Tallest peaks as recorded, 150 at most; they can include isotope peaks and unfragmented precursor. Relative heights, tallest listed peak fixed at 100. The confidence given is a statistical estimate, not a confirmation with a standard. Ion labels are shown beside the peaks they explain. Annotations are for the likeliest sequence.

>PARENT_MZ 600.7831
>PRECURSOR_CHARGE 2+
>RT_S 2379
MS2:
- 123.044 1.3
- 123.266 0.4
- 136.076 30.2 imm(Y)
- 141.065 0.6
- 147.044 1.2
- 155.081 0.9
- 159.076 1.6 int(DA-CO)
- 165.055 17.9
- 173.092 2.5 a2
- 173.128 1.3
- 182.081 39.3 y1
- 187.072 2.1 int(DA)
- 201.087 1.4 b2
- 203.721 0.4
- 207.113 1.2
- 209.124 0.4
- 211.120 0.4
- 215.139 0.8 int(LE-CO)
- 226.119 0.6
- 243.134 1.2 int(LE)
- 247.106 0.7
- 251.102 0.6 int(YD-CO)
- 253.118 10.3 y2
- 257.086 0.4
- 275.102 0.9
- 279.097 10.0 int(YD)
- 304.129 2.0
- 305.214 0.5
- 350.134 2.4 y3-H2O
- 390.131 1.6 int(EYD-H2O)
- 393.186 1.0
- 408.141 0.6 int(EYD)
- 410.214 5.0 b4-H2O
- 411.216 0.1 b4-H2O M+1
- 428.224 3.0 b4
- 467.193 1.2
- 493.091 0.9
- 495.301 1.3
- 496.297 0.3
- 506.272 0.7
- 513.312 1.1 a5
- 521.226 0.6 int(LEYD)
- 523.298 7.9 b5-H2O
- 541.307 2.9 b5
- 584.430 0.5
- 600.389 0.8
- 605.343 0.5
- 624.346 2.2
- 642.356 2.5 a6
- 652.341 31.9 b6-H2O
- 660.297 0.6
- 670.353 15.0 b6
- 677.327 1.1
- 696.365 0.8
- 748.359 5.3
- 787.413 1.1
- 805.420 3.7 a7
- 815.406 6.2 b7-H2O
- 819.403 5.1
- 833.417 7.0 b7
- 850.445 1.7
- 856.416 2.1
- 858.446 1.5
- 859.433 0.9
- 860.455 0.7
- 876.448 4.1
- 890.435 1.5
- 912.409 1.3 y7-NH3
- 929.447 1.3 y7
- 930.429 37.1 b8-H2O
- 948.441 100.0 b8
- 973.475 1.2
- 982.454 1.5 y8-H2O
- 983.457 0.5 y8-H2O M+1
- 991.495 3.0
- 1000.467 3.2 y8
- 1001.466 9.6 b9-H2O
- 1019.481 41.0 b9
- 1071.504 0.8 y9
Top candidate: EAARLEYDAY, near certain
PTMs: none; Formula: C53H77N13O19; Calculated mass: 1199.5459 Da; Mass error: +4.8 ppm; Bond coverage: 9 of 9; Protein match: Arfaptin-2 (ARFIP2, P53365); Organism: Homo sapiens; Order taken from the database: none

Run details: The sample was sourced from Homo sapiens. Experimental condition: strain: C1R.B*35:01; material: B-lymphoblastoid cells; genotype: transfected with HLA-B*35:01; treatment: uninfected; extract: HLA class I peptides immunopurified with W6/32 antibody; fraction: pool 4. Data were acquired on peptides that had not been treated with a protease. For these measurements the instrument was Q Exactive.